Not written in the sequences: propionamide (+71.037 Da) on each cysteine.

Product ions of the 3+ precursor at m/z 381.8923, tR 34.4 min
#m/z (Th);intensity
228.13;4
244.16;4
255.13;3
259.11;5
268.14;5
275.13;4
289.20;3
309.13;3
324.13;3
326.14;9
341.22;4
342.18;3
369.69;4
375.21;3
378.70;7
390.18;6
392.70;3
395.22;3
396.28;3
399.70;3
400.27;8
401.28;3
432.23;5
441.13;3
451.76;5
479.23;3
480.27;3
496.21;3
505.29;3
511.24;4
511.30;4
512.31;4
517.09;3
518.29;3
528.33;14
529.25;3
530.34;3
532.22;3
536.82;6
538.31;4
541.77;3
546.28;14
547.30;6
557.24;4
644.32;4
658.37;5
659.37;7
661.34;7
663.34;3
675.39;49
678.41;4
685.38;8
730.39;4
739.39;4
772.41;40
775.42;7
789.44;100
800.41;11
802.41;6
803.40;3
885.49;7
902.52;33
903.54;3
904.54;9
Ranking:
#1 AGIINFQRPK, probability 0.99
Modifications: none | Formula: C52H86N16O13 | Calculated monoisotopic mass: 1142.6560 Da | Bond coverage: 7 of 9 | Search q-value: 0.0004 | Protein's organism: Homo sapiens | Precursor neutral mass: 1142.655 Da | Order not fixed by the main ion series: G2-I3, P9-K10
Matched peaks: 244.16: y2, 341.22: internal IIN, 375.21: internal INF, 390.18: internal NFQ, 395.22: y6++, 400.27: y3, 451.76: y7++, 511.30: y4-NH3, 528.33: y4, 536.82: y9++, 546.28: internal NFQR, 658.37: y5-NH3, 675.39: y5, 772.41: y6-NH3, 789.44: y6, 885.49: y7-NH3, 902.52: y7

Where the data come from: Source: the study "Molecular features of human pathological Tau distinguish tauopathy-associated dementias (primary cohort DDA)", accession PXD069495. The specimen is from Homo sapiens. Recorded for this sample: material: cerebral cortex; clinical group: chronic traumatic encephalopathy; extract: sarkosyl-insoluble fraction. The digest was prepared with trypsin. MS/MS acquired on timsTOF Pro.